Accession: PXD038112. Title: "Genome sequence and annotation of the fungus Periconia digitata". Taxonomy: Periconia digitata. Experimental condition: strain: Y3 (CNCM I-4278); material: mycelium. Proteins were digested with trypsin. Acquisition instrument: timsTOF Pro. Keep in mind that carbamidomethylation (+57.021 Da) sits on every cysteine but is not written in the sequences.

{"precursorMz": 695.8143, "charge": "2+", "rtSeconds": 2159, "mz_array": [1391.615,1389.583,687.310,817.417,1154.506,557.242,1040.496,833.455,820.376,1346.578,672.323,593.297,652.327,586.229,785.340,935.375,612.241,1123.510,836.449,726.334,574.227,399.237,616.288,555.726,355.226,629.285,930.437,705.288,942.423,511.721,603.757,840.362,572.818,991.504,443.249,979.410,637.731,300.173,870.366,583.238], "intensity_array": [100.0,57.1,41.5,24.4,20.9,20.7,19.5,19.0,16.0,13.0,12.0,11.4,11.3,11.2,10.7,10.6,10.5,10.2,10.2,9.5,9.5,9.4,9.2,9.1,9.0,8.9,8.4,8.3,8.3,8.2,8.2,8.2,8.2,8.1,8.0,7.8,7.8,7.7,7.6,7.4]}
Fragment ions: {"y8+": 817.42, "b5+": 574.23, "b8+ +PQA": 870.37, "b10+ +AV": 1040.50, "b11+ +N": 1154.51, "p-NH3++": 687.31}
Interpretation: SANWDPQAAVNAF, weak
Measured neutral mass: 1389.614 Da